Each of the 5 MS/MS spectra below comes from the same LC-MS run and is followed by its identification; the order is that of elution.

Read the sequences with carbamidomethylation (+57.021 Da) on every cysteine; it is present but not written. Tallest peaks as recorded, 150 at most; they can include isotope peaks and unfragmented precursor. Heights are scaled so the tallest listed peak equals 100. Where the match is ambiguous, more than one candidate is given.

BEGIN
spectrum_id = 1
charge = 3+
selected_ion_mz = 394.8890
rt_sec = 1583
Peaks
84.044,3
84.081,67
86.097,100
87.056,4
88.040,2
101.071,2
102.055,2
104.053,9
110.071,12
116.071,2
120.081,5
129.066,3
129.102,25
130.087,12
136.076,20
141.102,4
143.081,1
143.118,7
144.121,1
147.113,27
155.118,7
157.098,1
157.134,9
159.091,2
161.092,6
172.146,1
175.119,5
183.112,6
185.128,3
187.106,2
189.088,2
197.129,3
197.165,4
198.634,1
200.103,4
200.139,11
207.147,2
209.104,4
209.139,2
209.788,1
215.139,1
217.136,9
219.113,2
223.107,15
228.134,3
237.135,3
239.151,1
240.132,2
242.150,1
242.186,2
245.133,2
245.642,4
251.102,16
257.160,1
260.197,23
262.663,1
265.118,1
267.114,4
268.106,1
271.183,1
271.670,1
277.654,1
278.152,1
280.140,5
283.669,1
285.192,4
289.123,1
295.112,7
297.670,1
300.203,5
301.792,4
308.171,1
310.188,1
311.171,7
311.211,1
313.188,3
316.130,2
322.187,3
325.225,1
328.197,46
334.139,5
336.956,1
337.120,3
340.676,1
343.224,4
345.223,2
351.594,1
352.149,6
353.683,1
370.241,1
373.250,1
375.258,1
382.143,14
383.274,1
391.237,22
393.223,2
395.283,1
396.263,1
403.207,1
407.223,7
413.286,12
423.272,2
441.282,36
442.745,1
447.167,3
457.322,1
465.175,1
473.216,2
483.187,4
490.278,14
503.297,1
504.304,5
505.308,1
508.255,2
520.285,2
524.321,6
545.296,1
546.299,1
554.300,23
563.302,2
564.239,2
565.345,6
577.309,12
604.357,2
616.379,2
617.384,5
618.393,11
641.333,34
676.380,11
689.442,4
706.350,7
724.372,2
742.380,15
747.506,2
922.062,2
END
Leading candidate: KAGAITSYMIK
Est. probability: 99%
Precursor mass error: -2.2 ppm
Source protein: Protein disulfide-isomerase (SMACR_00384, A0A8S8ZR77)
Assigned peaks: 86.097 immonium L/I; 84.081 immonium K-NH3; 328.197 b4; 441.282 b5; 641.333 y5; 147.113 y1; 129.102 y1-H2O; 260.197 y2; 554.300 y4; 391.237 y3; 136.076 immonium Y; 251.102 int(SY); 742.380 y6; 223.107 int(SY-CO); 382.143 int(SYM); 413.286 a5; 130.087 y1-NH3; 200.139 b2; 157.134 int(AI-CO); 217.136 int(MI-CO); 104.053 immonium M; 311.171 b4-NH3; 295.112 int(YM); 524.321 b6-H2O; 161.092 int(TS-CO); 183.112 b2-NH3; 352.149 int(TSY); 334.139 int(TSY-H2O); 300.203 a4; 120.081 b3-H2O^2; 483.187 int(TSYM); 267.114 int(YM-CO); 200.103 int(AGA); 313.188 int(AGAI); 129.066 int(AG); 185.128 int(AI); 197.129 int(IT-H2O); 240.132 b3-NH3; 242.186 y2-H2O; 189.088 int(TS); 245.133 int(MI); 724.372 y6-H2O; 423.272 b5-H2O; 101.071 int(AG-CO); 172.146 a2; 215.139 int(IT); 271.670 b6^2; 257.160 b3; 242.150 int(GAI); 239.151 b3-H2O; 310.188 b4-H2O; 262.663 b6-H2O^2; 277.654 y4^2
Another precursor seems to contribute: NLAAHVSPAFR, 3+, precursor 394.88. Ions: 175.119 y1; 228.134 b2; 322.187 y2; 393.223 y3; 490.278 y4; 577.309 y5; 676.380 y6

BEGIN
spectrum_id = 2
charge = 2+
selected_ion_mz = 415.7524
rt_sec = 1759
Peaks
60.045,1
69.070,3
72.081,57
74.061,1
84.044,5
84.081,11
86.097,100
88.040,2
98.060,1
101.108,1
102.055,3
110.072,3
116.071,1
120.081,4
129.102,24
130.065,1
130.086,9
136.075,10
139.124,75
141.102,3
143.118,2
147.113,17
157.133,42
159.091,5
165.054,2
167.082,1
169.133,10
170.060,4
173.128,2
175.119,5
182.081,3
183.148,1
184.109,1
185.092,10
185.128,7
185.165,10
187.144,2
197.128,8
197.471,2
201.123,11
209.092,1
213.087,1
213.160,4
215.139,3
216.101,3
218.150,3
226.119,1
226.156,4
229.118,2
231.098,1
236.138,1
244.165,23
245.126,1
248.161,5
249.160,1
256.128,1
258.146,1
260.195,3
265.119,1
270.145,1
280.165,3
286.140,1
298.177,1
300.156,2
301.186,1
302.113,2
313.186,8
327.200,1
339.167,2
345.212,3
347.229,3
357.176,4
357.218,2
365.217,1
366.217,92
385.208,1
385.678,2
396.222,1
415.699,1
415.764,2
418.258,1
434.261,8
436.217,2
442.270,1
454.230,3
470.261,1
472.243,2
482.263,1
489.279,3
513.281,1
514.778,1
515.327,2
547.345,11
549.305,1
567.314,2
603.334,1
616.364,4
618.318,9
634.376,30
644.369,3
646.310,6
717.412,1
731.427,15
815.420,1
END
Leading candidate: VPSLSSIK
Est. probability: 99%
Precursor mass error: -0.8 ppm
Source protein: AAA+ ATPase domain-containing protein (SMACR_09086, A0A8S8ZFV6)
Assigned peaks: 86.097 immonium L/I; 366.217 y7^2; 72.081 immonium V; 634.376 y6; 129.102 y1-H2O; 147.113 y1; 731.427 y7; 201.123 int(SL); 84.081 immonium K-NH3; 547.345 y5; 169.133 a2; 185.092 int(PS); 130.086 y1-NH3; 434.261 y4; 197.128 b2; 616.364 y6-H2O; 260.195 y2; 280.165 int(PSL-H2O); 347.229 y3; 173.128 int(SL-CO); 167.082 int(PS-H2O); 385.208 int(PSLS); 60.045 immonium S; 101.108 immonium K; 298.177 int(PSL)

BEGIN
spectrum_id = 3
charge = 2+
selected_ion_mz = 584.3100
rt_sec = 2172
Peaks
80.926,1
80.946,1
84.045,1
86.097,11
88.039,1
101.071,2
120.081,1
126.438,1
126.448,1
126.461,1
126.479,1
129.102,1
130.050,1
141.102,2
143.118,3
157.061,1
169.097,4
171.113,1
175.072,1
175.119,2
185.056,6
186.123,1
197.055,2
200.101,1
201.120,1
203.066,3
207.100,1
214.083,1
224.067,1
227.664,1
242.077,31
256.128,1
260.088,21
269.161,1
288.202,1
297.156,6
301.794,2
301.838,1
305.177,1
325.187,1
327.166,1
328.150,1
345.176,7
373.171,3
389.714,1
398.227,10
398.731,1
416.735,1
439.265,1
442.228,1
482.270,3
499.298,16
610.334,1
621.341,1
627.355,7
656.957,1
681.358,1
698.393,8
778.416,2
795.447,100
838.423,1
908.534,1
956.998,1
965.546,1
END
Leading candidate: DSGLPAQPNLR
Est. probability: 99%
Precursor mass error: +0.9 ppm
Source protein: E3 ubiquitin-protein ligase (SMACR_06117, A0A8S8ZZX6)
Assigned peaks: 795.447 y7; 242.077 b3-H2O; 260.088 b3; 499.298 y4; 86.097 immonium L/I; 398.227 y7^2; 698.393 y6; 627.355 y5; 345.176 a4; 297.156 int(PAQ); 185.056 b2-H2O; 169.097 int(PA); 373.171 b4; 143.118 int(GL-CO); 203.066 b2; 482.270 y4-NH3; 778.416 y7-NH3; 175.119 y1; 141.102 int(PA-CO); 101.071 immonium Q; 965.546 y9; 175.072 a2; 610.334 y5-NH3; 389.714 y7-NH3^2; 88.039 a1; 908.534 y8; 398.731 y7^2+i; 171.113 int(GL); 325.187 int(PNL); 84.045 immonium Q-NH3; 288.202 y2; 200.101 int(AQ)

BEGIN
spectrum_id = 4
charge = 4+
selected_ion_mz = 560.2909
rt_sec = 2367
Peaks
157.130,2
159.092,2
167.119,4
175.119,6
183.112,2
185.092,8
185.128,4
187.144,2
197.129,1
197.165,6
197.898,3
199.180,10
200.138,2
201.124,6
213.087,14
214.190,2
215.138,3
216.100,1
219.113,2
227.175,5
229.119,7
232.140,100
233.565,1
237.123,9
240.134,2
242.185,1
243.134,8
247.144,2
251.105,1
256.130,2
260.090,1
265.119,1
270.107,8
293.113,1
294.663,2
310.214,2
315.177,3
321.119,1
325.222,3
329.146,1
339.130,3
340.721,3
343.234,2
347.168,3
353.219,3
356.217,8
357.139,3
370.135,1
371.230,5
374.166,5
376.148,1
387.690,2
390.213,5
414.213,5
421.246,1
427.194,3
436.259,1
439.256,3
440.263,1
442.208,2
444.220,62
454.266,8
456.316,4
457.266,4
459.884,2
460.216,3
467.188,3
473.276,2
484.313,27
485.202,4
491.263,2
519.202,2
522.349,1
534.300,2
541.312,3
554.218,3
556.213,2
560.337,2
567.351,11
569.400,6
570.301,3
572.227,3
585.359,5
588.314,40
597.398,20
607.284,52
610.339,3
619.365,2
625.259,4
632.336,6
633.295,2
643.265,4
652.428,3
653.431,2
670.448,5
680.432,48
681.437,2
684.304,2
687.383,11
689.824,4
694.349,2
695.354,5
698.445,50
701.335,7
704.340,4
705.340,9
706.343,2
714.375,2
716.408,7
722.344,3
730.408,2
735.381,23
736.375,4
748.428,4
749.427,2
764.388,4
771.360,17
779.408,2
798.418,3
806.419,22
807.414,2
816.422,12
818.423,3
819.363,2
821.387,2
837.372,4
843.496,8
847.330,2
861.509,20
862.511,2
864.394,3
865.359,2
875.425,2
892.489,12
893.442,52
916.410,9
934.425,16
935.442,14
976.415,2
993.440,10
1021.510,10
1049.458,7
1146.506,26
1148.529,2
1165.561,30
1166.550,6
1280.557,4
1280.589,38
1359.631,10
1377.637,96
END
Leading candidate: KLEIITYPDGSQSAKYPDGR
Est. probability: 99%
Precursor mass error: +0.8 ppm
Source protein: WW domain-containing protein (SMACR_02435, A0A8S8ZQM9)
Assigned peaks: 232.140 y2; 1377.637 y13; 444.220 y4; 893.442 y8; 607.284 y5; 698.445 b6; 680.432 b6-H2O; 1280.589 y12; 1165.561 y11; 484.313 b4; 735.381 y6; 806.419 y7; 597.398 b5; 861.509 b7; 213.087 int(PD); 1021.510 y9; 1359.631 y13-H2O; 199.180 int(II-CO); 237.123 int(TY-CO); 270.107 int(PDG); 356.217 int(LEI); 243.134 int(LE); 185.092 int(PD-CO); 843.496 b7-H2O; 175.119 y1; 569.400 a5; 670.448 a6; 371.230 b3; 374.166 int(SQSA); 227.175 int(II); 457.266 int(EIIT); 485.202 int(PDGSQ); 456.316 a4; 357.139 int(PDGS); 215.138 int(IT); 347.168 y3; 353.219 b3-H2O; 340.721 b6-H2O^2; 427.194 y4-NH3; 681.437 b6-H2O+i; 1148.529 y11-NH3; 187.144 int(IT-CO); 200.138 int(AK); 343.234 a3; 821.387 y15^2; 459.884 y13^3; 862.511 b7+i; 214.190 a2; 260.090 int(DGS); 242.185 b2; 376.148 int(YPD); 197.129 int(IT-H2O); 265.119 int(TY); 216.100 int(SQ)
Another precursor seems to contribute: KQGLNCYEVPTGWK, 3+, precursor 560.61. Ions: 390.213 y3; 491.263 y4; 541.312 b5; 588.314 y5; 687.383 y6; 816.422 y7; 993.440 b8

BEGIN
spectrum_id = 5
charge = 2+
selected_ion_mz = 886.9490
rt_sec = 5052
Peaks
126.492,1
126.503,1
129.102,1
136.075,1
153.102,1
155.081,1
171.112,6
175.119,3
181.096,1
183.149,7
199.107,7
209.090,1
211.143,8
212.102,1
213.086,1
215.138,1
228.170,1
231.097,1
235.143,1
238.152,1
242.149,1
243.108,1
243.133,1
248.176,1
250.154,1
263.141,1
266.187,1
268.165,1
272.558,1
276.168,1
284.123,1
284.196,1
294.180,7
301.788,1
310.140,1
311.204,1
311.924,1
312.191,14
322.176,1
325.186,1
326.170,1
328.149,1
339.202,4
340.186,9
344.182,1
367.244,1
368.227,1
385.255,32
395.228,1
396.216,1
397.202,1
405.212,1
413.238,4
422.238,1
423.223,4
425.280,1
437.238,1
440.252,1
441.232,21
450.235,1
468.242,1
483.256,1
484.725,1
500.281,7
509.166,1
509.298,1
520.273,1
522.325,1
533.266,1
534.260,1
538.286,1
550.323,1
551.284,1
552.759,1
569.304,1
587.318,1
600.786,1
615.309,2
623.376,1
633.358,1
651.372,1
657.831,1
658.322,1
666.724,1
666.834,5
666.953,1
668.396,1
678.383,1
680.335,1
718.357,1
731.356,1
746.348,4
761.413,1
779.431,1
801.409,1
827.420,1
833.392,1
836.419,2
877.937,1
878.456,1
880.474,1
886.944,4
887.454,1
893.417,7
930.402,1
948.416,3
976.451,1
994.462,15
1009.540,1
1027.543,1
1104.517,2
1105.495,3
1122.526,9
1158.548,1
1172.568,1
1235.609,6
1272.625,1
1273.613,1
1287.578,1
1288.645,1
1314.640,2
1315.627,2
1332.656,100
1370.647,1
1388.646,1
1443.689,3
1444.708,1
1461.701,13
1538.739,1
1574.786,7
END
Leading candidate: TPLEPLQTFMDDPLR
Est. probability: 99%
Precursor mass error: +1.1 ppm
Source protein: tRNA nucleotidyltransferase (SMACR_03810, A0A8S9A8F0)
Assigned peaks: 1332.656 y11; 385.255 y3; 441.232 b4; 994.462 y8; 312.191 b3; 1461.701 y12; 1122.526 y9; 340.186 int(PLE); 211.143 int(PL); 294.180 b3-H2O; 893.417 y7; 500.281 y4; 1574.786 y13; 183.149 int(PL-CO); 199.107 b2; 171.112 a2; 1235.609 y10; 666.834 y11^2; 413.238 a4; 886.944 prec^2; 746.348 y6; 339.202 int(PLQ); 423.223 b4-H2O; 175.119 y1; 1105.495 y9-NH3; 1443.689 y12-H2O; 615.309 y5; 1315.627 y11-NH3; 836.419 y14^2; 1314.640 y11-H2O; 1104.517 y9-H2O; 440.252 int(PLQT); 827.420 y14-H2O^2; 1388.646 b12; 651.372 b6; 779.431 b7; 243.133 int(LE); 877.937 prec-H2O^2; 657.831 y11-H2O^2; 368.227 y3-NH3; 538.286 b5; 213.086 int(DP); 215.138 int(LE-CO); 880.474 b8; 181.096 b2-H2O; 242.149 int(LQ); 1273.613 b11; 520.273 b5-H2O; 367.244 y3-H2O; 552.759 y9-H2O^2; 761.413 b7-H2O; 718.357 int(PLQTFM); 587.318 int(PLQTF); 633.358 b6-H2O; 550.323 int(PLEPL); 658.322 y11-NH3^2; 623.376 a6; 437.238 int(PLEP); 1027.543 b9; 976.451 y8-H2O; 1009.540 b9-H2O; 678.383 int(PLEPLQ); 326.170 int(DPL); 731.356 y12^2; 483.256 y4-NH3; 284.196 a3; 322.176 int(PLE-H2O); 509.166 int(FMDD); 468.242 int(EPLQ)

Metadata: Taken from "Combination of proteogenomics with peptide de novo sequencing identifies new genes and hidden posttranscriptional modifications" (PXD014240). Sample organism: Sordaria macrospora. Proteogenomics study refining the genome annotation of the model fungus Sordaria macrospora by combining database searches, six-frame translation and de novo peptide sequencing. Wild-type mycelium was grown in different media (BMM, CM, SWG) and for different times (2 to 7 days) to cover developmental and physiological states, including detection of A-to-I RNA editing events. Sample conditions: strain: R19027 (wild type); genotype: wild type; genome: PRJNA391581; material: mycelium; time: 7 days; medium: BMM liquid medium; method: trypsin digestion, pH 8. Peptides were produced with trypsin as the protease.